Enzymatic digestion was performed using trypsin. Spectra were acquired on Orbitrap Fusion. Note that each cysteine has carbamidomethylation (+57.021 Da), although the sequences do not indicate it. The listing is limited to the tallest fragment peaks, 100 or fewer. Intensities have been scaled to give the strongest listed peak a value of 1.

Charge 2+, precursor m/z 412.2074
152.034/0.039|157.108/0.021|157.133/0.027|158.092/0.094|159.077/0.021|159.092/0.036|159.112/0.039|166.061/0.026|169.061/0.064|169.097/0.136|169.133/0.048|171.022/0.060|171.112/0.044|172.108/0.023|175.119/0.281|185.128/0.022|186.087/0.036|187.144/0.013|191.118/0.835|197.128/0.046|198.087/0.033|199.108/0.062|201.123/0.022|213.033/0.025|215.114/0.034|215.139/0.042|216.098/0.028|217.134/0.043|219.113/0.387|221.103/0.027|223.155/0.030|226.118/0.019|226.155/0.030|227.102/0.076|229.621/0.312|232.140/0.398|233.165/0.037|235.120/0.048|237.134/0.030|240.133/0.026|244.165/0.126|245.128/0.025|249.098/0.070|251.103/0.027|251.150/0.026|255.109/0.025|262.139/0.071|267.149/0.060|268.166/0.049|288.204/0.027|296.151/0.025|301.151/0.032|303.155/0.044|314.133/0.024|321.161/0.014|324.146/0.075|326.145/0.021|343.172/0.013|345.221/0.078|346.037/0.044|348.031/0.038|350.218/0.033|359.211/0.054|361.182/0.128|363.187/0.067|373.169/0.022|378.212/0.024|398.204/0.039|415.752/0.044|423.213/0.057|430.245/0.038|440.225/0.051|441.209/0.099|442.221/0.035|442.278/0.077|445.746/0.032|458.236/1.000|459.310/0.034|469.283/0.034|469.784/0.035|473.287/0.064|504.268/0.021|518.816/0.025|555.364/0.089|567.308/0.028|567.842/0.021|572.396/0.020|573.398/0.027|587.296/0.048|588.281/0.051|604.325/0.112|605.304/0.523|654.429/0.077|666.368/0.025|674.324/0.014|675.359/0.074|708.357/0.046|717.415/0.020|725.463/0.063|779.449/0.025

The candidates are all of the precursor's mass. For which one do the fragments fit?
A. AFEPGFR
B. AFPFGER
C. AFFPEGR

Answer: C
Counting the matched b and y ions gives 4 for A, 5 for B and 8 for C.

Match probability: 99%
Peak annotations:
157.108: y(1)-H2O+
158.092: y(1)-NH3+
175.119: y(1)+
191.118: a(2)+
199.108: internal-PE-CO
215.114: y(2)-NH3+
217.134: internal-FP-CO
219.113: b(2)+
227.102: internal-PE
229.621: y(4)++
232.140: y(2)+
245.128: internal-FP
303.155: y(5)++
343.172: y(3)-H2O+
361.182: y(3)+
440.225: y(4)-H2O+
441.209: y(4)-NH3+
458.236: y(4)+
587.296: y(5)-H2O+
588.281: y(5)-NH3+
605.304: y(5)+